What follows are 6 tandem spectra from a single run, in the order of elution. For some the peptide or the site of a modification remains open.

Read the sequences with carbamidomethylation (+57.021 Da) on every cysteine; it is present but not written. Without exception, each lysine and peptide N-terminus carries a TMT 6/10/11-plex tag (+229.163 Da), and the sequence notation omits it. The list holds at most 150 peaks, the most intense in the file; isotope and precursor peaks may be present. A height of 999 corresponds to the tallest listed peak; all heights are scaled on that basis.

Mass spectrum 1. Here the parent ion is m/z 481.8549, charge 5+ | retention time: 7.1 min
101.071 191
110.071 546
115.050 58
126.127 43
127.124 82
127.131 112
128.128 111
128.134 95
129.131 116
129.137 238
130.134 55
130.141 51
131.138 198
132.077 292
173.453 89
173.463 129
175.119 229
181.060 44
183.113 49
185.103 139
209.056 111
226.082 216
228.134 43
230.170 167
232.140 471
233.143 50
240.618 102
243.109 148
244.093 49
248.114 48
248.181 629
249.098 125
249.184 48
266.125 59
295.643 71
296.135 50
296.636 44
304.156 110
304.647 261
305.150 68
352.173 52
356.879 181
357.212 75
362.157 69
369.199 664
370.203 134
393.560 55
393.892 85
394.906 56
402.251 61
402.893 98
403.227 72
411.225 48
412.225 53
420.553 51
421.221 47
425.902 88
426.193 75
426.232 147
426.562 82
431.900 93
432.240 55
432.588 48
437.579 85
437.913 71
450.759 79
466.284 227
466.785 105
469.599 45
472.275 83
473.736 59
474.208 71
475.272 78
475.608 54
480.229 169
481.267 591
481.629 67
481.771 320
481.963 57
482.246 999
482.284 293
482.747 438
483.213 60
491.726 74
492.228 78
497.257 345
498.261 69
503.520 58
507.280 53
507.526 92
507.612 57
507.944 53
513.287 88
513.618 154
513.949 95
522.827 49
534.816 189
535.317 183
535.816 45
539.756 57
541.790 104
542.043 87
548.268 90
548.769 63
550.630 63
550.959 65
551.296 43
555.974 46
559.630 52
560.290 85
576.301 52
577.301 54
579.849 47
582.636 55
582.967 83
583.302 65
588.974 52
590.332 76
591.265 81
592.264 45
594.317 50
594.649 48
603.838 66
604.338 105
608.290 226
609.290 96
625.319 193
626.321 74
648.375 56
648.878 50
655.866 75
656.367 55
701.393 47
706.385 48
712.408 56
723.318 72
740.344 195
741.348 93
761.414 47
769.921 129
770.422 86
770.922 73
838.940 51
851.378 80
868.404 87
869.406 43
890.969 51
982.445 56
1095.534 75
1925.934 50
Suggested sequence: NQHQTKN(+0.98)LNQDQQHGR - 80% / NQHQ(+0.98)TKNLNQDQQHGR - 10%
From protein: Semenogelin-1 (SEMG1, P04279); Taxon: Homo sapiens
Peak assignments (top candidate): 175.119 [y1]; 232.140 [y2]; 369.199 [y3]; 185.103 [y3++]; 497.257 [y4]; 625.319 [y5]; 740.344 [y6]; 868.404 [y7]; 982.445 [y8]; 491.726 [y8++]; 1095.534 [y9]; 548.268 [y9++]; 472.275 [b2]; 655.866 [b7++]; 437.579 [b7+++]; 712.408 [b8++]; 475.272 [b8+++]; 513.287 [b9+++]; 555.974 [b10+++]; 890.969 [b11++]; 594.317 [b11+++]; 352.173 [y3-NH3]; 480.229 [y4-NH3]; 240.618 [y4-NH3++]; 608.290 [y5-NH3]; 304.647 [y5-NH3++]; 723.318 [y6-NH3]; 851.378 [y7-NH3]; 426.193 [y7-NH3++]; 539.756 [y9-NH3++]; 228.134 [internal LN]; 243.109 [internal NQ]; 244.093 [internal QD]; 266.125 [internal QH]; 101.071 [Q immonium]; 110.071 [H immonium]; 230.170 [intact tag]; 126.127 [tag reporter]; 127.124 [tag reporter]; 127.131 [tag reporter]; 128.128 [tag reporter]; 128.134 [tag reporter]; 129.131 [tag reporter]; 129.137 [tag reporter]; 130.134 [tag reporter]; 130.141 [tag reporter]; 131.138 [tag reporter]; 233.143 [y2 13C]; 305.150 [y5-NH3++ 13C]; 370.203 [y3 13C]; 437.913 [b7+++ 13C]; 475.608 [b8+++ 13C]; 492.228 [y8++ 13C]; 498.261 [y4 13C]; 513.618 [b9+++ 13C]; 513.949 [b9+++ 13C2]; 548.769 [y9++ 13C]; 594.649 [b11+++ 13C]; 609.290 [y5-NH3 13C]; 626.321 [y5 13C]; 656.367 [b7++ 13C]; 741.348 [y6 13C]; 869.406 [y7 13C]

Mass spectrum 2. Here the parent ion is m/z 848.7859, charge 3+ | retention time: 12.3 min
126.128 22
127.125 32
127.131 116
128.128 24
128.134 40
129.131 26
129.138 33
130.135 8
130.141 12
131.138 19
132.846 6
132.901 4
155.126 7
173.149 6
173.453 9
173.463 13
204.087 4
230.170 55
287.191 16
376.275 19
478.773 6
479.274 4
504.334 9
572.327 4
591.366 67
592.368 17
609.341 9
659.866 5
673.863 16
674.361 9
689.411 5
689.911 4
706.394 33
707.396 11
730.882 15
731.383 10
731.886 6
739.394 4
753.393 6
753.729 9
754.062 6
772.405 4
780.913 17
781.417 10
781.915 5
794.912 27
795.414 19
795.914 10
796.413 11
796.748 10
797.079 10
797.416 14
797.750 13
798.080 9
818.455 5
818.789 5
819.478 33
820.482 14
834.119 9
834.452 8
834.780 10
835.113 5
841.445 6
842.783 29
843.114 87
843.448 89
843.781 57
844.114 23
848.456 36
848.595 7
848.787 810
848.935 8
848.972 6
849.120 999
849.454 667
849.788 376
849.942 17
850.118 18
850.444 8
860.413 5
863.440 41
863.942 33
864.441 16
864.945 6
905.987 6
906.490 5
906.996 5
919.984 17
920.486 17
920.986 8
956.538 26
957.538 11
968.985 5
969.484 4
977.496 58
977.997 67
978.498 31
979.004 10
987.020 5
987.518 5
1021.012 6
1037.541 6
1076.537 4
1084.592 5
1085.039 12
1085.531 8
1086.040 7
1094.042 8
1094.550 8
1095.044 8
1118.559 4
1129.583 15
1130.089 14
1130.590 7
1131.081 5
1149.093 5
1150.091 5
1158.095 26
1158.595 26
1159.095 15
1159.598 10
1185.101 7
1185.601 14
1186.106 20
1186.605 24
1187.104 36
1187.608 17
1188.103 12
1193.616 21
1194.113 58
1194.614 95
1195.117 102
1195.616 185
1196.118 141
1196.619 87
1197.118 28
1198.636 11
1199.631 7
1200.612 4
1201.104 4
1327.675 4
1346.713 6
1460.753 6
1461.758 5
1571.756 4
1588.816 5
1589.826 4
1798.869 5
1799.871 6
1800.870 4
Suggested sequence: GPSTCQKENQHLDSQK - 99%
Modifications: only the fixed ones; Precursor error: -0.5 ppm; From protein: A-kinase anchor protein 4 (AKAP4, Q5JQC9); Taxon: Homo sapiens; Order not shown by the fragments: P2-S3, C5-Q6
Peak assignments: 376.275 [y1]; 504.334 [y2]; 591.366 [y3]; 706.394 [y4]; 819.478 [y5]; 956.538 [y6]; 478.773 [y6++]; 1084.592 [y7]; 1198.636 [y8]; 1327.675 [y9]; 987.020 [y12++]; 1037.541 [y13++]; 1129.583 [y15++]; 753.393 [y15+++]; 287.191 [b1]; 572.327 [b4]; 860.413 [b6]; 609.341 [b7++]; 1346.713 [b8]; 673.863 [b8++]; 1460.753 [b9]; 730.882 [b9++]; 1588.816 [b10]; 794.912 [b10++]; 863.440 [b11++]; 919.984 [b12++]; 977.496 [b13++]; 1021.012 [b14++]; 1085.039 [b15++]; 968.985 [b13-NH3++]; 1076.537 [b15-NH3++]; 842.783 [precursor-H2O+++]; 843.114 [precursor-NH3+++]; 848.787 [precursor+++]; 230.170 [intact tag]; 126.128 [tag reporter]; 127.125 [tag reporter]; 127.131 [tag reporter]; 128.128 [tag reporter]; 128.134 [tag reporter]; 129.131 [tag reporter]; 129.138 [tag reporter]; 130.135 [tag reporter]; 130.141 [tag reporter]; 131.138 [tag reporter]; 479.274 [y6++ 13C]; 592.368 [y3 13C]; 674.361 [b8++ 13C]; 707.396 [y4 13C]; 731.383 [b9++ 13C]; 731.886 [b9++ 13C2]; 753.729 [y15+++ 13C]; 754.062 [y15+++ 13C2]; 795.414 [b10++ 13C]; 795.914 [b10++ 13C2]; 796.413 [b10++ 13C3]; 820.482 [y5 13C]; 843.448 [precursor-NH3+++ 13C]; 843.781 [precursor-NH3+++ 13C2]; 844.114 [precursor-NH3+++ 13C3]; 849.120 [precursor+++ 13C]; 849.454 [precursor+++ 13C2]; 849.788 [precursor+++ 13C3]; 863.942 [b11++ 13C]; 864.441 [b11++ 13C2]; 864.945 [b11++ 13C3]; 920.486 [b12++ 13C]; 920.986 [b12++ 13C2]; 957.538 [y6 13C]; 969.484 [b13-NH3++ 13C]; 977.997 [b13++ 13C]; 978.498 [b13++ 13C2]; 979.004 [b13++ 13C3]; 987.518 [y12++ 13C]; 1130.089 [y15++ 13C]; 1130.590 [y15++ 13C2]; 1199.631 [y8 13C]; 1461.758 [b9 13C]; 1589.826 [b10 13C]

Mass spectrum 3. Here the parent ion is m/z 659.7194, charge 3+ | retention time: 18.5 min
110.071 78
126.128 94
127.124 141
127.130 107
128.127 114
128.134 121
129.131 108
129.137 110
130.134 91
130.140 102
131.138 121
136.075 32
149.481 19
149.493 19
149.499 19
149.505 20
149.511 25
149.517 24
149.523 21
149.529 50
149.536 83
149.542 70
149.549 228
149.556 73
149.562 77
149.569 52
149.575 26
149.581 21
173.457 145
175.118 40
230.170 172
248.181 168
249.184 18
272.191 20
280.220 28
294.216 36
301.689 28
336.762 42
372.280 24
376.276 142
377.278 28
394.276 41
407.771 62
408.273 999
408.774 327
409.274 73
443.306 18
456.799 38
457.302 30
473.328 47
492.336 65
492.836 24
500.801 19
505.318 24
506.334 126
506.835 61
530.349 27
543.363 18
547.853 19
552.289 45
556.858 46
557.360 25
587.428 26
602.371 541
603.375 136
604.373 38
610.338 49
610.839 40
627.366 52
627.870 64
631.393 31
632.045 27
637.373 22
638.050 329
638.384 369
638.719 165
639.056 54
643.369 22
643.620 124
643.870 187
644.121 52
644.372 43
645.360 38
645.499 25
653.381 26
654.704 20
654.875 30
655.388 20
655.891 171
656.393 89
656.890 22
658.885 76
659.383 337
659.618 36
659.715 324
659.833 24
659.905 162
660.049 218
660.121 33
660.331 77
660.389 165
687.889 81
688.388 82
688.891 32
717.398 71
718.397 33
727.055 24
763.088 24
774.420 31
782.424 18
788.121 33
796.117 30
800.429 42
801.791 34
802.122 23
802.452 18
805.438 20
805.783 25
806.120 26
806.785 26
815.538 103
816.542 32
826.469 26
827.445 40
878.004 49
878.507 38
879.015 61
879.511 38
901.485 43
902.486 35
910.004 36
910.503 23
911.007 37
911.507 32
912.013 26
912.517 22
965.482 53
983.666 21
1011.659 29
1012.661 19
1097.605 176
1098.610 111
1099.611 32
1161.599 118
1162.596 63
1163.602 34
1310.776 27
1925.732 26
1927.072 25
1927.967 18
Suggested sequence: KIDPVTM(+15.99)DPEK picked at isotope +1 - 99%
Modifications: oxidation on M7; From protein: Dynein axonemal heavy chain 8 (DNAH8, Q96JB1); Taxon: Homo sapiens; Order not shown by the fragments: I2-D3
Peak assignments: 376.276 [y1]; 505.318 [y2]; 602.371 [y3]; 301.689 [y3++]; 717.398 [y4]; 965.482 [y6]; 1161.599 [y8]; 587.428 [b1]; 294.216 [b1++]; 815.538 [b3]; 408.273 [b3++]; 456.799 [b4++]; 1011.659 [b5]; 506.334 [b5++]; 556.858 [b6++]; 687.889 [b8++]; 800.429 [y5-CH4SO]; 901.485 [y6-CH4SO]; 1097.605 [y8-CH4SO]; 547.853 [b6-H2O++]; 1310.776 [b8-CH4SO]; 983.666 [a5]; 638.050 [precursor-CH4SO+++]; 653.381 [precursor-H2O+++]; 659.383 [precursor+++]; 230.170 [intact tag]; 126.128 [tag reporter]; 127.124 [tag reporter]; 127.130 [tag reporter]; 128.127 [tag reporter]; 128.134 [tag reporter]; 129.131 [tag reporter]; 129.137 [tag reporter]; 130.134 [tag reporter]; 130.140 [tag reporter]; 131.138 [tag reporter]; 377.278 [y1 13C]; 408.774 [b3++ 13C]; 409.274 [b3++ 13C2]; 457.302 [b4++ 13C]; 506.835 [b5++ 13C]; 557.360 [b6++ 13C]; 603.375 [y3 13C]; 604.373 [y3 13C2]; 638.384 [precursor-CH4SO+++ 13C]; 638.719 [precursor-CH4SO+++ 13C2]; 639.056 [precursor-CH4SO+++ 13C3]; 659.715 [precursor+++ 13C]; 660.049 [precursor+++ 13C2]; 660.389 [precursor+++ 13C3]; 688.388 [b8++ 13C]; 688.891 [b8++ 13C2]; 718.397 [y4 13C]; 816.542 [b3 13C]; 902.486 [y6-CH4SO 13C]; 1012.661 [b5 13C]; 1098.610 [y8-CH4SO 13C]; 1099.611 [y8-CH4SO 13C2]; 1162.596 [y8 13C]; 1163.602 [y8 13C2]

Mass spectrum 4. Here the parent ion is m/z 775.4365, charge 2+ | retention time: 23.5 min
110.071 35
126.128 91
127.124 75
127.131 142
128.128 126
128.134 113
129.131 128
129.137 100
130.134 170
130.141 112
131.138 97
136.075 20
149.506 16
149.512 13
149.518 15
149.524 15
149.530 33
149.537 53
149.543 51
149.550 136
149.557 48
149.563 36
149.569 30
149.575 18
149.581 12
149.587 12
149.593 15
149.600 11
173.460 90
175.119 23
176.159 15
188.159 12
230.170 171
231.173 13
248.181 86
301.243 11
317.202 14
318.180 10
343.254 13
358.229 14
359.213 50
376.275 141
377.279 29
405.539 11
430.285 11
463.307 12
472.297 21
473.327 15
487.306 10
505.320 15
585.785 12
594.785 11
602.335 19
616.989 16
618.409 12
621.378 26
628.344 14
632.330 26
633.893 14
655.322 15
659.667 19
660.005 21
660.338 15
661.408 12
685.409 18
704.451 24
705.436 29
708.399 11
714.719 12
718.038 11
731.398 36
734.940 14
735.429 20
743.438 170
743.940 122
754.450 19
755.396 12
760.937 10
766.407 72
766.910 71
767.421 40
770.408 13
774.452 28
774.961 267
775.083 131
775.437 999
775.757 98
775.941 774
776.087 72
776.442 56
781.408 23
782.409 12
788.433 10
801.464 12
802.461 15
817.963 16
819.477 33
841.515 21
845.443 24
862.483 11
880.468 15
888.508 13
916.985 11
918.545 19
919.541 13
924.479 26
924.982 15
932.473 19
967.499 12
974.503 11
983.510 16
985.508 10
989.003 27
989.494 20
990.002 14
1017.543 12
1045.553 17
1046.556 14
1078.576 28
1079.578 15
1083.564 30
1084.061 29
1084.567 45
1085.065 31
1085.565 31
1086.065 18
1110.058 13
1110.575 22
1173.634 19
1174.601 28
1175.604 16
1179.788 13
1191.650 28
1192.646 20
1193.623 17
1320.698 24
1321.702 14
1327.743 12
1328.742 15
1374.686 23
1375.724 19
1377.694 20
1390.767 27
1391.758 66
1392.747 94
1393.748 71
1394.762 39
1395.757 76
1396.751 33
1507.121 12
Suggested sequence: ELCVNSLEK - 99%
Modifications: only the fixed ones; Precursor error: -0.2 ppm; From protein: Pro-cathepsin H (CTSH, P09668); Taxon: Homo sapiens; Order not shown by the fragments: none
Peak assignments: 376.275 [y1]; 505.320 [y2]; 618.409 [y3]; 705.436 [y4]; 819.477 [y5]; 918.545 [y6]; 1078.576 [y7]; 1191.650 [y8]; 359.213 [b1]; 472.297 [b2]; 632.330 [b3]; 731.398 [b4]; 845.443 [b5]; 932.473 [b6]; 1045.553 [b7]; 1174.601 [b8]; 487.306 [y2-H2O]; 801.464 [y5-H2O]; 802.461 [y5-NH3]; 775.437 [precursor++]; 230.170 [intact tag]; 126.128 [tag reporter]; 127.124 [tag reporter]; 127.131 [tag reporter]; 128.128 [tag reporter]; 128.134 [tag reporter]; 129.131 [tag reporter]; 129.137 [tag reporter]; 130.134 [tag reporter]; 130.141 [tag reporter]; 131.138 [tag reporter]; 231.173 [intact tag 13C]; 377.279 [y1 13C]; 775.941 [precursor++ 13C]; 776.442 [precursor++ 13C2]; 919.541 [y6 13C]; 1046.556 [b7 13C]; 1079.578 [y7 13C]; 1175.604 [b8 13C]; 1192.646 [y8 13C]

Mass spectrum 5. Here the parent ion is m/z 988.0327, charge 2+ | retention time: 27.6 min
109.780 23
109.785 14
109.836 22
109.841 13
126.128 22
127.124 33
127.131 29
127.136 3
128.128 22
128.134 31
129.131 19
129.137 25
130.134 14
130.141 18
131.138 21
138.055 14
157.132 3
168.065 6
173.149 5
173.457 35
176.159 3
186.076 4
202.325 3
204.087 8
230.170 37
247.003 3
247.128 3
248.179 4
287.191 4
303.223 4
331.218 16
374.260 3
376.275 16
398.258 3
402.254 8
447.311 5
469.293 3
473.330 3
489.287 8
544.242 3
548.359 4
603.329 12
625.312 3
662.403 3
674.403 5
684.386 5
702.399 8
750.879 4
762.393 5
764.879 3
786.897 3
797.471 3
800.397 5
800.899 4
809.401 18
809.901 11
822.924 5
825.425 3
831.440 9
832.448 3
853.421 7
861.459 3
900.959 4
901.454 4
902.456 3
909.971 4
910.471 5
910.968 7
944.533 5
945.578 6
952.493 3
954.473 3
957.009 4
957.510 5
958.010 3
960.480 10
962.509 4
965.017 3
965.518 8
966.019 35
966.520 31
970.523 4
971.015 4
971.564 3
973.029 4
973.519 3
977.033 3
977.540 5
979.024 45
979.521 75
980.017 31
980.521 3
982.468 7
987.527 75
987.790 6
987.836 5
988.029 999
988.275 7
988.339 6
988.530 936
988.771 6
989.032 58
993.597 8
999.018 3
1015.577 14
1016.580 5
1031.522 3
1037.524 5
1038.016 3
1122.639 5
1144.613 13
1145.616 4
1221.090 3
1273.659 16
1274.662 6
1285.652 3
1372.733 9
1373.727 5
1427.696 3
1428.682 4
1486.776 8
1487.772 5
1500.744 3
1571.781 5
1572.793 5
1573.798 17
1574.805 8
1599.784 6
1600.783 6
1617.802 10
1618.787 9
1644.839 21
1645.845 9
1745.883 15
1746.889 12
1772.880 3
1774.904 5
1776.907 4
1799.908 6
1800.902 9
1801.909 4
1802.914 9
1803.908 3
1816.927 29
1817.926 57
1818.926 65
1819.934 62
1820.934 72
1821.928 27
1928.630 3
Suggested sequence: unassigned

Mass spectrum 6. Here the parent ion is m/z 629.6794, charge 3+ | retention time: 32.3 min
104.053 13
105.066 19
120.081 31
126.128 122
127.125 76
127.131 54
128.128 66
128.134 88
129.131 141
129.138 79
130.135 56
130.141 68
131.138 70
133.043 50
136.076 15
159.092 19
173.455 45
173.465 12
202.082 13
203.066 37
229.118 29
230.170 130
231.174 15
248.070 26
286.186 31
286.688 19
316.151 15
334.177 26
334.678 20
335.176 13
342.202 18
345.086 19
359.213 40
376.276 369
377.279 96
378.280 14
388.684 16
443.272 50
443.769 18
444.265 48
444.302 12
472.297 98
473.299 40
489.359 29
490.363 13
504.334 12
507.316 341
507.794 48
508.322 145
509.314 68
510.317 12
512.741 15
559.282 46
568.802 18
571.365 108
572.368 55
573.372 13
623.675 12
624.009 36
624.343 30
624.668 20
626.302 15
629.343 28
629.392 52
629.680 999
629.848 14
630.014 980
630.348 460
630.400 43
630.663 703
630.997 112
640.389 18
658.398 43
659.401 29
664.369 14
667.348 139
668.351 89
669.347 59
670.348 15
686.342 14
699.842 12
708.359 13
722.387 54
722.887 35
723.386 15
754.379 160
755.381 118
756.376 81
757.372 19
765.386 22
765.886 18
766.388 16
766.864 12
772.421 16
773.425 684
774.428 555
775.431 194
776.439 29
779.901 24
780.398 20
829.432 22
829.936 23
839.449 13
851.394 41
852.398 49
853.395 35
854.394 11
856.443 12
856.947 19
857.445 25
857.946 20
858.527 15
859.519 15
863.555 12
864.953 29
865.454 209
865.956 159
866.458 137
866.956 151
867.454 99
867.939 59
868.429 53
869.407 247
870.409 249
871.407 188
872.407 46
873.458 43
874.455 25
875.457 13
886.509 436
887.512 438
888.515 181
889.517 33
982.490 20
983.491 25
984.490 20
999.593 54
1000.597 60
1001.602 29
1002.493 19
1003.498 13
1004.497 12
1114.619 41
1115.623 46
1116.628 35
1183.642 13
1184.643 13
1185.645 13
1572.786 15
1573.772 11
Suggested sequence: VDSLNDEINFLK and a sodium ion in place of a proton (+21.982 Da), position not fixed by the fragments - 40%
Peak assignments: 376.276 [y1]; 489.359 [y2]; 863.555 [y5]; 507.794 [y6++]; 722.387 [y10++]; 779.901 [y11++]; 444.265 [b2]; 873.458 [b6]; 623.675 [precursor-H2O+++]; 624.009 [precursor-NH3+++]; 629.680 [precursor+++]; 120.081 [F immonium]; 230.170 [intact tag]; 126.128 [tag reporter]; 127.125 [tag reporter]; 127.131 [tag reporter]; 128.128 [tag reporter]; 128.134 [tag reporter]; 129.131 [tag reporter]; 129.138 [tag reporter]; 130.135 [tag reporter]; 130.141 [tag reporter]; 131.138 [tag reporter]; 231.174 [intact tag 13C]; 377.279 [y1 13C]; 378.280 [y1 13C2]; 490.363 [y2 13C]; 624.343 [precursor-NH3+++ 13C]; 630.014 [precursor+++ 13C]; 630.348 [precursor+++ 13C2]; 722.887 [y10++ 13C]; 723.386 [y10++ 13C2]; 780.398 [y11++ 13C]; 874.455 [b6 13C]; 875.457 [b6 13C2]

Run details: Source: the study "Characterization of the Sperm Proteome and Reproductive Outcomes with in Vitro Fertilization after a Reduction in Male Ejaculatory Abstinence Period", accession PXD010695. The specimen is from Homo sapiens. Experimental condition: material: sperm from semen; clinical group: normal. enzyme=trypsin. Instrument = Orbitrap Fusion; fragmentation = HCD.